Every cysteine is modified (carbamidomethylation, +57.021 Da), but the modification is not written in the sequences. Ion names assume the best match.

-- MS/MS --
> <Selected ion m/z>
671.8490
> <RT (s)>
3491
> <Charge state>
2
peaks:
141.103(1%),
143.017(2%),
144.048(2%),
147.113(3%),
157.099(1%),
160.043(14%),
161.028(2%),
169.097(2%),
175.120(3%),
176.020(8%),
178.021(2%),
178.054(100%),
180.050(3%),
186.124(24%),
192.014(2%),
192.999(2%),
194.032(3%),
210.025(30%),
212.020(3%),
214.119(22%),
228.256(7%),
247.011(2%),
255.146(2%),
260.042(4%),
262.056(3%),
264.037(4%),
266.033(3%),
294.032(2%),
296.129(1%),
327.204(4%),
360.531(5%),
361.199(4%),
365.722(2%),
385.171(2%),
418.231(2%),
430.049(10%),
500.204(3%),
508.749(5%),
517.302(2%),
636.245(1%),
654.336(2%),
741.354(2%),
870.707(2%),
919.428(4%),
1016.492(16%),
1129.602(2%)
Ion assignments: 147.113 = y1+, 418.231 = y4+, 517.302 = y5+, 1016.492 = y10+, 508.749 = y10++, 214.119 = b2+, 327.204 = b3+, 186.124 = a2+, 385.171 = int(PSAE), 500.204 = int(PSAED)
Top candidate: NVLPSAEDVAAEK [99%]
Elemental formula: C57H95N15O22; Calculated monoisotopic mass: 1341.6776 Da; Precursor error: +4.3 ppm; Intensity explained: 25%; Protein: Thymosin beta isoform X3 (LOC112452989, A0A6J1PI41); Protein positions: 37-49; Precursor neutral mass: 1341.683 Da; Residues the ladder does not order: N1-V2, P4-D8, A10-E12

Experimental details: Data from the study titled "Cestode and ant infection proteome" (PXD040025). This sample is of Temnothorax nylanderi origin. The digest was prepared with trypsin. Spectra from Q Exactive HF, fragmentation method HCD.